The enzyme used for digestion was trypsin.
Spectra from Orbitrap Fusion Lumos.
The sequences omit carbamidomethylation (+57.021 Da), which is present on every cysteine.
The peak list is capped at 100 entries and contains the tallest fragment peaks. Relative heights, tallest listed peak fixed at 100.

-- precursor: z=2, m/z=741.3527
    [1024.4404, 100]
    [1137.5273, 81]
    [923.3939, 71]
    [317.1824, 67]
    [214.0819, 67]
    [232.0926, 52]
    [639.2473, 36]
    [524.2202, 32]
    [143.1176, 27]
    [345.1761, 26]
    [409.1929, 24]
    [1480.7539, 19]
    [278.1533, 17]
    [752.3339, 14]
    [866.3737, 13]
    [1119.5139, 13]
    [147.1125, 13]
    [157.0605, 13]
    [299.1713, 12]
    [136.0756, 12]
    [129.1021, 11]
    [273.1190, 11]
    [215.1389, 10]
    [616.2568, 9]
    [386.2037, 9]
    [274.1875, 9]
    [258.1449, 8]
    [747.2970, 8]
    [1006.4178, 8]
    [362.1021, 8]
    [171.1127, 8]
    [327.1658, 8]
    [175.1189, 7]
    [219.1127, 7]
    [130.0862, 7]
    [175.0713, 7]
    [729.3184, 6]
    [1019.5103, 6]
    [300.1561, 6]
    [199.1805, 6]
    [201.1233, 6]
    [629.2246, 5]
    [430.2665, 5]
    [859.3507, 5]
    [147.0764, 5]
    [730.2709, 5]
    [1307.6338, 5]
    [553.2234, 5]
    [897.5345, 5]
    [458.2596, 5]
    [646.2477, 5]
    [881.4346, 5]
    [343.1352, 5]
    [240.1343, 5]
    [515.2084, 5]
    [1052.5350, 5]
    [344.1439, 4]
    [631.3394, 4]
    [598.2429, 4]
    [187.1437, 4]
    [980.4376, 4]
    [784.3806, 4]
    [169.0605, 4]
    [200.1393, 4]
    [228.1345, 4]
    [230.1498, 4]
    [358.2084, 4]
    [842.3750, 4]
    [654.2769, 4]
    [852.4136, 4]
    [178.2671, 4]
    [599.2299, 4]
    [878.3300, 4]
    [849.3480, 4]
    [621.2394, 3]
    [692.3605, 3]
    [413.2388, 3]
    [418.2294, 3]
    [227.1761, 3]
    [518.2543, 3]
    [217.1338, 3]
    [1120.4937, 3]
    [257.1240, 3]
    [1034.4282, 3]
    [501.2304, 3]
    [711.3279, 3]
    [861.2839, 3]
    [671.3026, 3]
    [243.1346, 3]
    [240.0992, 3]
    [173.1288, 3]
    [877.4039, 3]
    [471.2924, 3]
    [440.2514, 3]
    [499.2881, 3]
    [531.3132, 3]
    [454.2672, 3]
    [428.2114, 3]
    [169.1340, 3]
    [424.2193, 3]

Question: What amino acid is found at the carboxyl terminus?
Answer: It is lysine (K).

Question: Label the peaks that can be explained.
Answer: 1024.4404: y9; 1137.5273: y10; 923.3939: y8; 317.1824: a4; 214.0819: b3-H2O; 232.0926: b3; 639.2473: y5; 524.2202: y4; 143.1176: int GI-CO; 345.1761: b4; 409.1929: y3; 278.1533: y2; 752.3339: y6; 866.3737: y7; 1119.5139: y10-H2O; 147.1125: y1; 157.0605: b2-H2O; 129.1021: y1-H2O; 273.1190: int TGN; 215.1389: int LT; 386.2037: int LTGN; 258.1449: int SGI; 362.1021: int DDM; 171.1127: int GI; 327.1658: b4-H2O; 130.0862: y1-NH3; 175.0713: b2; 199.1805: int IL-CO; 430.2665: a5; 147.0764: a2; 1307.6338: y12; 458.2596: b5; 240.1343: int SGI-H2O; 344.1439: int IDD; 187.1437: int LT-CO; 200.1393: int NI-CO; 228.1345: int NI; 849.3480: y7-NH3; 621.2394: y5-H2O; 227.1761: int IL; 1120.4937: y10-NH3; 440.2514: b5-H2O

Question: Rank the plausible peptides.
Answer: SSGILTGNIDDMMK (secure)

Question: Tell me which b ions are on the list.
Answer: b2, b3, b4 and b5.

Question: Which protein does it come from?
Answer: Peptidase M24 domain-containing protein (g.21673, A0A1B6EZL9, Cuerna arida), residues 80 to 93.